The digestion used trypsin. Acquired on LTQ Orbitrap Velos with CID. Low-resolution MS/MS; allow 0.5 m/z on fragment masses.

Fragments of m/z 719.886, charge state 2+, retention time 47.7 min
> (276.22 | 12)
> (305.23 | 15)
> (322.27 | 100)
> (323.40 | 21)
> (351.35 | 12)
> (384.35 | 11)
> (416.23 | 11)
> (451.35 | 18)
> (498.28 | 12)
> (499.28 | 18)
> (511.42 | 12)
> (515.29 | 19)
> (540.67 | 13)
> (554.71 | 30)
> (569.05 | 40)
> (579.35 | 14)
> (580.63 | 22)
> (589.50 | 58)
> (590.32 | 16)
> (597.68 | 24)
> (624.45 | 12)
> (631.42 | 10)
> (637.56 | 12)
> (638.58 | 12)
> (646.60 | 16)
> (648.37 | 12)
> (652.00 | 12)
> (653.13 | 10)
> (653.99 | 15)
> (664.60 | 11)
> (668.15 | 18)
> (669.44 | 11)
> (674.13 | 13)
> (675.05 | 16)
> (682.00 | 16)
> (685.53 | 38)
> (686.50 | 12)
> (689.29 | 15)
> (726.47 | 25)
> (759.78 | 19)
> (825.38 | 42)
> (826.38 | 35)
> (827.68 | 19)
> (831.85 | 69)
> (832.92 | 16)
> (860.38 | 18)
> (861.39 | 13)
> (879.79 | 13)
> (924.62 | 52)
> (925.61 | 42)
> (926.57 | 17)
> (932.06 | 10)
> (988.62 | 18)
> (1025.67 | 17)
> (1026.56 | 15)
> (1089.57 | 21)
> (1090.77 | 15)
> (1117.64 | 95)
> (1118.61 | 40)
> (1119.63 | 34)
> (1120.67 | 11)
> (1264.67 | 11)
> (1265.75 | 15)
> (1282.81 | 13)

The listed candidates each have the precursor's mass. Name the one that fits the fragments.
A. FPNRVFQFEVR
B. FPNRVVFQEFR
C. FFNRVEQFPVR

Pick B, FPNRVVFQEFR. Per candidate, the matched b and y ions number 7 for A, 14 for B and 4 for C.

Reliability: 0.99
Matched peaks:
322.27  y2 +FR
451.35  y3 +E
579.35  y4 +Q
726.47  y5 +F
825.38  y6 +V
924.62  y7 +V
646.60  y10++ +PNR
515.29  b4
988.62  b8
1117.64  b9 +E
1264.67  b10 +F
305.23  y2-NH3
498.28  b4-NH3
1118.61  b9 iso1